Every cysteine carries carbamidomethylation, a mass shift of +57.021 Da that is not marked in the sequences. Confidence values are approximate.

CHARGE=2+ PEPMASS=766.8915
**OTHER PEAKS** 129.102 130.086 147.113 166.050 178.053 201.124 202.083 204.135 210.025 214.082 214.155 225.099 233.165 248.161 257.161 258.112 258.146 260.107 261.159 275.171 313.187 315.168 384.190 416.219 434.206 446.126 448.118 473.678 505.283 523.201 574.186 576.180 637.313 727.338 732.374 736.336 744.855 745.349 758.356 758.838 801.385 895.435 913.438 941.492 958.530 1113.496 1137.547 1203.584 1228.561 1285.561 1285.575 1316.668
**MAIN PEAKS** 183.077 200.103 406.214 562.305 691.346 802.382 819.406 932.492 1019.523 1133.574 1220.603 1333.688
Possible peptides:
1. AQLSNSLQEGVMQK - high
PTMs: none
Calculated mass: 1531.7664 Da
Mass error: +1.3 ppm
Explained intensity: 72%
Protein match: Histone-lysine N-methyltransferase NSD2 (Nsd2, Q8BVE8)
Protein's organism: Mus musculus
Residues the ladder does not order: A1-Q2
Assigned peaks:
* 129.10 = y1-H2O
* 130.09 = y1-NH3
* 147.11 = y1
* 183.08 = b2-NH3
* 200.10 = b2
* 201.12 = internal LS
* 202.08 = internal SN
* 257.16 = y2-H2O
* 258.11 = internal QE
* 258.15 = y2-NH3
* 260.11 = internal MQ
* 275.17 = y2
* 313.19 = b3
* 315.17 = internal LSN
* 406.21 = y3
* 505.28 = y4
* 562.31 = y5
* 691.35 = y6
* 801.39 = y7-H2O
* 802.38 = y7-NH3
* 819.41 = y7
* 932.49 = y8
* 1019.52 = y9
* 1133.57 = y10
* 1203.58 = y11-NH3
* 1220.60 = y11
* 1316.67 = y12-NH3
* 1333.69 = y12

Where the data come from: Organism: Mus musculus. Conditions of this sample: strain: EGFP-SSC cell line; material: spermatogonial stem cell lysate; treatment: H3K9me2 peptide bait; time: 48 h differentiation co-culture; extract: biotin-streptavidin peptide pull-down, on-bead digest. The peptides result from digestion with trypsin. Recorded on Orbitrap Fusion Lumos. Processing: isotope clusters collapsed and converted to charge 1; other peaks left as measured.